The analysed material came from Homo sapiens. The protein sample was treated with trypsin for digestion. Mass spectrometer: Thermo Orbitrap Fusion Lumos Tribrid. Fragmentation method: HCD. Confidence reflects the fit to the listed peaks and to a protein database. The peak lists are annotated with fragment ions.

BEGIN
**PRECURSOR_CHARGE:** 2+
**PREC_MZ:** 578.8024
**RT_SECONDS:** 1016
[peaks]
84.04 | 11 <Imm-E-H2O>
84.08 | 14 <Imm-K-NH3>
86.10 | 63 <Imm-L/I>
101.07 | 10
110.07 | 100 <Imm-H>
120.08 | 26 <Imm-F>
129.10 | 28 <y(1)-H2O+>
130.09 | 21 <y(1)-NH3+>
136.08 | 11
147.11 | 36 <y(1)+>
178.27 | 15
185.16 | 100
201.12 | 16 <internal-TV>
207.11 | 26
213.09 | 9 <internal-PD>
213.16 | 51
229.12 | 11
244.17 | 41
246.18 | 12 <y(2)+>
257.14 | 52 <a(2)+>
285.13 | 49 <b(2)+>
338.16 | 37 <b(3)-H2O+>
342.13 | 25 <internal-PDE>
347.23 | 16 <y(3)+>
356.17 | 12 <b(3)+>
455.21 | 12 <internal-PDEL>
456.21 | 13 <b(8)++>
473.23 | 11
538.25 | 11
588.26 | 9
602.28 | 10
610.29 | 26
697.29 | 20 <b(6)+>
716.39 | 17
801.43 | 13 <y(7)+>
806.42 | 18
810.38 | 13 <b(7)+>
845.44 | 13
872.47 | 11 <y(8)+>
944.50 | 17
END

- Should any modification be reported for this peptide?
  No.

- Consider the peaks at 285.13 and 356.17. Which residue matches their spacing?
  gap=71.04; residue=alanine (A); residue mass=71.04

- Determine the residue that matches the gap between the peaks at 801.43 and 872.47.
  That is a gap of 71.04, so it matches alanine (A) (residue mass 71.04).

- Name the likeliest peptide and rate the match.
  {"HFAPDELTVK": 0.99}

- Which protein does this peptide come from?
  Heat shock protein beta-1 (HSPB1, P04792), residues 103 to 112.

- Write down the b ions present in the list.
  b2, b3, b6, b7 and b8.

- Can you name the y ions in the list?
  y1, y2, y3, y7 and y8.

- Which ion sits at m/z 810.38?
  Ion: b(7)+. m/z: 810.38. Corresponds to the first 7 residues (HFAPDEL), charge 1+.